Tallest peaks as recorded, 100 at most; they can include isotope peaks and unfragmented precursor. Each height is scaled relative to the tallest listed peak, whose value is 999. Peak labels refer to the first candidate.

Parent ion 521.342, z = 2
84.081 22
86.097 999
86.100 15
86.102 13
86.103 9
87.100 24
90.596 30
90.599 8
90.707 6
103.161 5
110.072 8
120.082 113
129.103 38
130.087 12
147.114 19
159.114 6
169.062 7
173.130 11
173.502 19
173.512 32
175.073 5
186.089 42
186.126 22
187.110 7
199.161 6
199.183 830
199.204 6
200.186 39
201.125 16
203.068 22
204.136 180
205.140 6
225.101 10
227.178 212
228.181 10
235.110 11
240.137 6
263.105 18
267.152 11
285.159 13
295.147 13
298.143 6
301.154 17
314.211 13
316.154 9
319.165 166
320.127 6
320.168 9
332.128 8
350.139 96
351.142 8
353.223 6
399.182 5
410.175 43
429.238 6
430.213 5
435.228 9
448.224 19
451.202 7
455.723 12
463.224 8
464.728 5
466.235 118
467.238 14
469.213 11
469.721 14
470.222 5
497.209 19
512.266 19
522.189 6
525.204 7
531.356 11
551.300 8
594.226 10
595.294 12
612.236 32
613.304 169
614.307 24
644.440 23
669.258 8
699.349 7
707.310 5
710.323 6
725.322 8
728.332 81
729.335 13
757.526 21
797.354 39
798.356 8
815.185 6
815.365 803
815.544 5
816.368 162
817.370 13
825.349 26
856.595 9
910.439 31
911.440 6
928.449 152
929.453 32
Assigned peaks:
147.11 y1+ +K
531.36 y5+
644.44 y6+ +I
757.53 y7+ +L
856.60 y8+ +V
186.09 b2+ +AN
285.16 b3+ +V
129.10 y1-H2O+
130.09 y1-NH3+
314.21 y6-NH3++
169.06 b2-NH3+
84.08 imm(K-NH3)
86.10 imm(L/I)
First choice: ANVLITGLLK
Probability correct: 0.99
Close rivals: n/a
Mods: none; Bond coverage: 5 of 9; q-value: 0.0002; Protein: Uroporphyrinogen-III C-methyltransferase (MET1, P36150); Observed mass: 1040.669 Da

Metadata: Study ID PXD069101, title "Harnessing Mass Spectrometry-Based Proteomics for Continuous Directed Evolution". The biological material was derived from Saccharomyces cerevisiae. Sample details: method: nano C18 LC, Orbitrap Fusion DDA, label-free. The protease here was trypsin. Peptide fragmentation: HCD.